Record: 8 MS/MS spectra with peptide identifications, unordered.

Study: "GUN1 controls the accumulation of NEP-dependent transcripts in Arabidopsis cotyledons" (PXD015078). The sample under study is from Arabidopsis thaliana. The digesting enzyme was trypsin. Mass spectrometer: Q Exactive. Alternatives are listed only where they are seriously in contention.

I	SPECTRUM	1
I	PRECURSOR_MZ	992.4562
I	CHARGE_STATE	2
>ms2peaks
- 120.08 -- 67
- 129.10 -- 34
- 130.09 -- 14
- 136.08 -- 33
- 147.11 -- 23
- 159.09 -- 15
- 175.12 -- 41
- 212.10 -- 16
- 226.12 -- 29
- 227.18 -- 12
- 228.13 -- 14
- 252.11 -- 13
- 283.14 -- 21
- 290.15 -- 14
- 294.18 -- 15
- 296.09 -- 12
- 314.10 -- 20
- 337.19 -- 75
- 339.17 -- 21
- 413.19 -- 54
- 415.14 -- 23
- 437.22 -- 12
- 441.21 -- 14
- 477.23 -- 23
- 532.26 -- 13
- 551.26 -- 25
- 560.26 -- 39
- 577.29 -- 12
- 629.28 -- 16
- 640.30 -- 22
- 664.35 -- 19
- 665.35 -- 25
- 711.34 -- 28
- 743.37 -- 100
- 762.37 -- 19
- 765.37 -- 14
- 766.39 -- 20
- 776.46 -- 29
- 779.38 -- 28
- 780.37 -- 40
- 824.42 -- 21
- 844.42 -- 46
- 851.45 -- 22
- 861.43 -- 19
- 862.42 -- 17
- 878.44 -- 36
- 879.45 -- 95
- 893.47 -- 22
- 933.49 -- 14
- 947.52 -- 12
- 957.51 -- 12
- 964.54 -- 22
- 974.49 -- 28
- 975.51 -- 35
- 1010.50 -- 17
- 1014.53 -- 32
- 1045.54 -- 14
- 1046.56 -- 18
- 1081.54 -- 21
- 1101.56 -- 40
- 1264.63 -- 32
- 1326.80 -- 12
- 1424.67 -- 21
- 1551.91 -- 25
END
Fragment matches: 175.12: y1, 290.15: y2, 743.37: y6, 844.42: y7, 957.51: y8, 1014.53: y9, 1101.56: y10, 1264.63: y11, 1424.67: y12, 413.19: b4, 560.26: b5, 532.26: a5, 120.08: imm. F, 136.08: imm. Y
Putative peptide: (pyro)-QIGMFC(cam)YSGLTPEQVDR
Confidence: 0.99
Next best: none close

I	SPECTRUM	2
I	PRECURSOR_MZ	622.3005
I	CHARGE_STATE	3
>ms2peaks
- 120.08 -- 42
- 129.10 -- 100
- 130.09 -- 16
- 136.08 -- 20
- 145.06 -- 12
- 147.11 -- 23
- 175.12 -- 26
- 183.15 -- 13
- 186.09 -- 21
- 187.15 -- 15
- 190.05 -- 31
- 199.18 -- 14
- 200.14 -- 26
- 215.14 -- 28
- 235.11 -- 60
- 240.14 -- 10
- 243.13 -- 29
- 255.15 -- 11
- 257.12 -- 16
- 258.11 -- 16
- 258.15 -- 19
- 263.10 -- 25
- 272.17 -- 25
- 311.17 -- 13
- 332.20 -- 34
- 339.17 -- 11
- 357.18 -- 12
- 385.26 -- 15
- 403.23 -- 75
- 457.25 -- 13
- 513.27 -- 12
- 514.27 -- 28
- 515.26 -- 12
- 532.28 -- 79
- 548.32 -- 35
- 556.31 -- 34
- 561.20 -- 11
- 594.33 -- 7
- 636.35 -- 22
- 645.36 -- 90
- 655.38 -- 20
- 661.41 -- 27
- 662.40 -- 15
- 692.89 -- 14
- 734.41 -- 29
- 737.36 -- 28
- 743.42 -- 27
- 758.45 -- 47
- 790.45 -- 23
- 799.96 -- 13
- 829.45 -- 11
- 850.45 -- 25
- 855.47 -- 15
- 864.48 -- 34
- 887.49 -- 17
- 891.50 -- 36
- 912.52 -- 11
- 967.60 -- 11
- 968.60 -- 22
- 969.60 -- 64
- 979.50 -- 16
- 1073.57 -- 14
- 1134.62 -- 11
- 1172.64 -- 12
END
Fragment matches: 175.12: y1, 272.17: y2, 385.26: y3, 548.32: y4, 661.41: y5, 790.45: y6, 891.50: y7, 190.05: b1, 561.20: b4, 255.15: y2-NH3, 136.08: imm. Y
Putative peptide: (ac)-M(ox)QNEEGQVTELYIPR
Confidence: 0.99
Next best: none close

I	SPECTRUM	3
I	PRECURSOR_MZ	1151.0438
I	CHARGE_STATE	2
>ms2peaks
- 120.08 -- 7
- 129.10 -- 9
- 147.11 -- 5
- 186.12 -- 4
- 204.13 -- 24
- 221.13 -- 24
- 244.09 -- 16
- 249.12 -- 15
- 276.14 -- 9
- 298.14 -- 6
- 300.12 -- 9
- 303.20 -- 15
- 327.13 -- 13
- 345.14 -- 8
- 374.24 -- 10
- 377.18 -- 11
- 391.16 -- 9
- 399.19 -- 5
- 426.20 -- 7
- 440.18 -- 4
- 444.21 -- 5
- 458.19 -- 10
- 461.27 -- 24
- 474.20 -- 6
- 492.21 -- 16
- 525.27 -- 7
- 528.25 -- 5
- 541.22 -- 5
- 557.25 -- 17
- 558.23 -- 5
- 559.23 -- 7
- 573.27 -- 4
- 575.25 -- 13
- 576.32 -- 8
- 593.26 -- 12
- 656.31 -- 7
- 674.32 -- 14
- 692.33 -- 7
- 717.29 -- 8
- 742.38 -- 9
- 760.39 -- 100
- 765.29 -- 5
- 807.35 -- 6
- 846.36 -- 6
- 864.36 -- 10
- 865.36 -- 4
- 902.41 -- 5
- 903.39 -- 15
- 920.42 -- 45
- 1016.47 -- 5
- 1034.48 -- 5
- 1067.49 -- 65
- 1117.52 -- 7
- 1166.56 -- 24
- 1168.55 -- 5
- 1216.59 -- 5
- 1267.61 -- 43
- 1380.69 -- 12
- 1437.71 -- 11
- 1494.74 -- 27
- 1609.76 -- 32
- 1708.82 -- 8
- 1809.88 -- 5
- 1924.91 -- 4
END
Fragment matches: 147.11: y1, 204.13: y2, 303.20: y3, 374.24: y4, 461.27: y5, 760.39: y8, 920.42: y9, 1067.49: y10, 1166.56: y11, 1267.61: y12, 1380.69: y13, 1437.71: y14, 1494.74: y15, 1609.76: y16, 1708.82: y17, 1809.88: y18, 1924.91: y19, 249.12: b2, 377.18: b3, 492.21: b4, 593.26: b5, 692.33: b6, 807.35: b7, 1034.48: b10, 129.10: y1-H2O, 186.12: y2-H2O, 742.38: y8-H2O, 902.41: y9-H2O, 474.20: b4-H2O, 575.25: b5-H2O, 674.32: b6-H2O, 846.36: b8-H2O, 903.39: b9-H2O, 1016.47: b10-H2O, 1117.52: b11-H2O, 1216.59: b12-H2O, 221.13: a2, 244.09: int QD, 276.14: int FQ, 300.12: int PSD, 327.13: int QDT-H2O, 345.14: int QDT, 391.16: int FQD, 444.21: int QDTV, 458.19: int PSDSA, 120.08: imm. F
Putative peptide: TFQDTVDGGLTVFC(cam)PSDSAVGK
Confidence: 0.99
Next best: none close

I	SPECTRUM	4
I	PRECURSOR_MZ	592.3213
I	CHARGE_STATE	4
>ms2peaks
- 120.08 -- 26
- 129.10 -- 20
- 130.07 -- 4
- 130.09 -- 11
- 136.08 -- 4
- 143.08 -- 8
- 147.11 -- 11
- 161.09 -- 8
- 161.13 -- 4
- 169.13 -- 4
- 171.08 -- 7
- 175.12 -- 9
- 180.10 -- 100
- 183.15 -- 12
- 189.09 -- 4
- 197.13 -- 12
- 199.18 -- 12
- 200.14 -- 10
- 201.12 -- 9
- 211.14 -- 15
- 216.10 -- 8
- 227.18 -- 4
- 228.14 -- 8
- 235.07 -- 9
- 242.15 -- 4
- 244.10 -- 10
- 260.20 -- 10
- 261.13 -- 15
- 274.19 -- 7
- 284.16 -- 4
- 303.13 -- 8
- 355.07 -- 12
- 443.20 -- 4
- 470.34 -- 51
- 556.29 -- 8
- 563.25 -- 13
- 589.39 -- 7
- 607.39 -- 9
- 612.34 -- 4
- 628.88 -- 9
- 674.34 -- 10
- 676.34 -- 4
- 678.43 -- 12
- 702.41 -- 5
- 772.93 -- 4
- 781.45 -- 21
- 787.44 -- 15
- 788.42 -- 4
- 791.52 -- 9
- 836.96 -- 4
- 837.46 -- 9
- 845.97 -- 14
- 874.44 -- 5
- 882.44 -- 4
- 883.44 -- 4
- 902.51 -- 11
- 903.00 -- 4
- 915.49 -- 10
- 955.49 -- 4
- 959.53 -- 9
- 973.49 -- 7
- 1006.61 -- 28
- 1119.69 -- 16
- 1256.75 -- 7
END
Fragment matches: 147.11: y1, 260.20: y2, 470.34: y4, 607.39: y5, 678.43: y6, 791.52: y7, 1006.61: y9, 1119.69: y10, 1256.75: y11, 628.88: y11^2, 702.41: y12^2, 781.45: y14^2, 845.97: y15^2, 902.51: y16^2, 959.53: y17^2, 261.13: b2, 563.25: b5, 129.10: y1-H2O, 130.09: y1-NH3, 772.93: y14-NH3^2, 836.96: y15-H2O^2, 837.46: y15-NH3^2, 197.13: b2-CH4SO, 284.16: b3-CH4SO, 612.34: b6-CH4SO, 161.09: int ST-CO, 171.08: int ST-H2O, 183.15: int PL-CO, 189.09: int ST, 199.18: int LL-CO, 200.14: int NL-CO, 201.12: int LS, 211.14: int PL, 216.10: int TN, 227.18: int LL, 228.14: int NL, 235.07: int M(ox)S, 242.15: int QI, 303.13: int STN, 443.20: int SAFH, 120.08: imm. F
Putative peptide: IM(ox)STNLESAFHLSQIAHPLLK
Confidence: 0.99
Next best: none close

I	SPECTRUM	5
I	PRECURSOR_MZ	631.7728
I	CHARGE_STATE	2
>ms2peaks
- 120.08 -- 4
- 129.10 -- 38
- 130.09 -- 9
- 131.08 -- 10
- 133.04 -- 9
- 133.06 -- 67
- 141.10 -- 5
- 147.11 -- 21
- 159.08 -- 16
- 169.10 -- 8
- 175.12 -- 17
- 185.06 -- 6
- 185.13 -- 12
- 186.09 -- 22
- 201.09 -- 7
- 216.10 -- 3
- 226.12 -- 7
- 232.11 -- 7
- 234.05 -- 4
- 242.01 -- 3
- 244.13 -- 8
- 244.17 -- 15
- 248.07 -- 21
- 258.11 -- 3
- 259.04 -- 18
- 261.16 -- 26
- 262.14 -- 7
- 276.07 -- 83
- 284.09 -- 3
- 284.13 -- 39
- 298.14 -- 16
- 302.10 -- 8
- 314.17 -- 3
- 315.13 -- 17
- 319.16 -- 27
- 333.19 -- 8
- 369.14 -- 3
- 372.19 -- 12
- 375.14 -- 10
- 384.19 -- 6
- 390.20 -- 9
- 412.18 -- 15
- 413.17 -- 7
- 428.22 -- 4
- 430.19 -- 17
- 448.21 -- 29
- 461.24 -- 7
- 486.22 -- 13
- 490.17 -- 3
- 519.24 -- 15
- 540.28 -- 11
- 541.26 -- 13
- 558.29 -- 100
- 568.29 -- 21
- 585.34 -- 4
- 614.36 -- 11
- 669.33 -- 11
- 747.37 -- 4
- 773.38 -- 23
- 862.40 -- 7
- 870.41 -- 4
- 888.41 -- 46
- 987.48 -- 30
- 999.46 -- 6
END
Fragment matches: 147.11: y1, 261.16: y2, 390.20: y3, 461.24: y4, 558.29: y5, 773.38: y7, 888.41: y8, 987.48: y9, 276.07: b2, 375.14: b3, 490.17: b4, 129.10: y1-H2O, 130.09: y1-NH3, 244.13: y2-NH3, 372.19: y3-H2O, 540.28: y5-H2O, 248.07: a2, 141.10: int PA-CO, 169.10: int PA, 201.09: int AE, 216.10: int SQ, 226.12: int QP, 298.14: int PAE, 315.13: int AEN, 384.19: int SQPA, 412.18: int PAEN, 430.19: int VDSQ, 133.04: imm. C(cam)
Putative peptide: DC(cam)VDSQPAENK
Confidence: 0.99
Next best: none close

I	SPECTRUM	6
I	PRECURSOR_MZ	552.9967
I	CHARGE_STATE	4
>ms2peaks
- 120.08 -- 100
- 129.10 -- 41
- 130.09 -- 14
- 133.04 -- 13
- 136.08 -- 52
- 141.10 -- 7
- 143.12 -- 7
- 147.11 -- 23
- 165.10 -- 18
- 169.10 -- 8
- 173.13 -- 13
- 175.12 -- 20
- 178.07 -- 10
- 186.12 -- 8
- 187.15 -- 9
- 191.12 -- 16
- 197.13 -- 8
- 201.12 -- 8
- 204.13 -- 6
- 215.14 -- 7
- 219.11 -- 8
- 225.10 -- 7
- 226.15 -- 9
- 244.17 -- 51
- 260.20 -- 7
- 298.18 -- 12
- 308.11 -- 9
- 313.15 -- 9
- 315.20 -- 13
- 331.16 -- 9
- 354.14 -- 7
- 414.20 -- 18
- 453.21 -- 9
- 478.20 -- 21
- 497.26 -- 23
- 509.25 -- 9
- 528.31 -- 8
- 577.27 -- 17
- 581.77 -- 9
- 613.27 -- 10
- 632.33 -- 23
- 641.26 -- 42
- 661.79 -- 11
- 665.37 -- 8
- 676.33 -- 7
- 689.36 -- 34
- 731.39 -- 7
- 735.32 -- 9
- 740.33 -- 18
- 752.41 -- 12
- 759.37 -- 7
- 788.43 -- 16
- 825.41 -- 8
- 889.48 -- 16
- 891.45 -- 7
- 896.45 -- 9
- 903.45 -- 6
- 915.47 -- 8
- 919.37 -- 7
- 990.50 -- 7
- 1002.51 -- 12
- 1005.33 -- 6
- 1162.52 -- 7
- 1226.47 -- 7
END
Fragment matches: 147.11: y1, 244.17: y2, 315.20: y3, 528.31: y5, 665.37: y6, 752.41: y7, 915.47: y8, 1002.51: y9, 581.77: y10^2, 661.79: y11^2, 735.32: y12^2, 331.16: b3, 478.20: b4, 641.26: b5, 740.33: b6, 129.10: y1-H2O, 130.09: y1-NH3, 226.15: y2-H2O, 298.18: y3-NH3, 313.15: b3-H2O, 414.20: b4-CH4SO, 577.27: b5-CH4SO, 676.33: b6-CH4SO, 613.27: a5, 141.10: int AP-CO, 169.10: int AP, 225.10: int SH, 308.11: int FC(cam), 120.08: imm. F, 133.04: imm. C(cam), 136.08: imm. Y
Putative peptide: KSDM(ox)YVFC(cam)C(cam)SYSHNVAPK
Confidence: 0.99
Next best: none close

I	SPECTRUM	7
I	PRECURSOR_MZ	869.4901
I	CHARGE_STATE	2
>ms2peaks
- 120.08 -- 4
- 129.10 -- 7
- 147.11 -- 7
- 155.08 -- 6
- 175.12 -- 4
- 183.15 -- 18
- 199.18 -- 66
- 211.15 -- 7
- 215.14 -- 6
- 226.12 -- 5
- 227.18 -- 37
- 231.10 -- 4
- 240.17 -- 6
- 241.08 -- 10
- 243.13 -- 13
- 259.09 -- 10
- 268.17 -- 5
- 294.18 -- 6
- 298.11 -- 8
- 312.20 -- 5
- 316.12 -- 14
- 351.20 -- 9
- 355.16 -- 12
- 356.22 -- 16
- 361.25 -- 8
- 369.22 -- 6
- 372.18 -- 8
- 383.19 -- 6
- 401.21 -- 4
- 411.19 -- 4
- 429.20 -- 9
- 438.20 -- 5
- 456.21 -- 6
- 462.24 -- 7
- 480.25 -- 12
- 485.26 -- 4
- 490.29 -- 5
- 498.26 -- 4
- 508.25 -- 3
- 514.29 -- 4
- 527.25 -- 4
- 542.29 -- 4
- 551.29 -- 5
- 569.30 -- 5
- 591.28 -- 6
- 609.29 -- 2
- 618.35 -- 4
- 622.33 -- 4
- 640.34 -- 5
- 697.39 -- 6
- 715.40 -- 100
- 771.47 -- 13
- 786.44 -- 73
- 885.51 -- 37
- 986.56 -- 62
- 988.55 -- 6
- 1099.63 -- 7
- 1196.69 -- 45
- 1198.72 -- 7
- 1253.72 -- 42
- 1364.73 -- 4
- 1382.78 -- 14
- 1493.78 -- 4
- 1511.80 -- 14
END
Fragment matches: 147.11: y1, 361.25: y3, 490.29: y4, 618.35: y5, 715.40: y6, 786.44: y7, 885.51: y8, 986.56: y9, 1099.63: y10, 1196.69: y11, 1253.72: y12, 1511.80: y14, 227.18: b2, 356.22: b3, 485.26: b4, 542.29: b5, 129.10: y1-H2O, 697.39: y6-H2O, 199.18: a2, 514.29: a5, 155.08: int GP, 183.15: int PI-CO, 211.15: int PI, 215.14: int IT, 226.12: int PQ, 231.10: int ET, 241.08: int EE-H2O, 243.13: int IE, 259.09: int EE, 268.17: int GPI, 294.18: int PIT-H2O, 298.11: int EEG-H2O, 312.20: int PIT, 316.12: int EEG, 355.16: int PQE, 369.22: int GPIT, 372.18: int IEE, 429.20: int IEEG, 456.21: int PQET, 569.30: int PQETI
Putative peptide: IIEEGPITVAPQETIK
Confidence: 0.99
Next best: none close

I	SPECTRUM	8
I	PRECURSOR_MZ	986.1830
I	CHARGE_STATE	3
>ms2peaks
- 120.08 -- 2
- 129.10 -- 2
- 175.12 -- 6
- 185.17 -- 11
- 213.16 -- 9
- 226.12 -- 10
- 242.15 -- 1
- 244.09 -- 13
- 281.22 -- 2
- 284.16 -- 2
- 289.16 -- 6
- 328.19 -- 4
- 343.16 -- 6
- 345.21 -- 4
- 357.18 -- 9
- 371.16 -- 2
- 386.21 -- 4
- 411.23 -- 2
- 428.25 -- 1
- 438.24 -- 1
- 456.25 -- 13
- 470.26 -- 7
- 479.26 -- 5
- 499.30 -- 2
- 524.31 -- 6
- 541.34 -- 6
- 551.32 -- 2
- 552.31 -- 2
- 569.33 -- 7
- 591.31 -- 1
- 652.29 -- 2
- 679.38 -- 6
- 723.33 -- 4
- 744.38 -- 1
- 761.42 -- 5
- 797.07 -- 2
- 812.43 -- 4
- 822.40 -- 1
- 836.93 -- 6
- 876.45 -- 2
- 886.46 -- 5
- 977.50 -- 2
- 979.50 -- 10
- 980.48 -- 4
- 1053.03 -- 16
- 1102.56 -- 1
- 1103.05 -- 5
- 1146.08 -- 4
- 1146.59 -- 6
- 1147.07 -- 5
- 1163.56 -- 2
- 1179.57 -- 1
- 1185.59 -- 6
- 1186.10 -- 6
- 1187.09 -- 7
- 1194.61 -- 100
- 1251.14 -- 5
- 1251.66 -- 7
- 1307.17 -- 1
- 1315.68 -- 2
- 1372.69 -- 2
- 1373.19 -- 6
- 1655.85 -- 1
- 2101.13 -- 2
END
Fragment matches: 175.12: y1, 289.16: y2, 812.43: y7, 744.38: y13^2, 836.93: y15^2, 886.46: y16^2, 979.50: y18^2, 1053.03: y19^2, 1102.56: y20^2, 1146.08: y21^2, 1194.61: y22^2, 1251.14: y23^2, 1372.69: y25^2, 213.16: b2, 328.19: b3, 456.25: b4, 569.33: b5, 1185.59: y22-H2O^2, 1186.10: y22-NH3^2, 438.24: b4-H2O, 551.32: b5-H2O, 552.31: b5-NH3, 185.17: a2, 428.25: a4, 541.34: a5, 980.48: precursor-NH3^3, 242.15: int QL, 244.09: int DQ, 284.16: int PSV, 343.16: int VDQ, 357.18: int DQL, 120.08: imm. F, 1373.19: y25^2 iso1
Putative peptide: LVDQLPSVFGEVGQGVSEFRPSPLENR
Confidence: 0.99
Next best: none close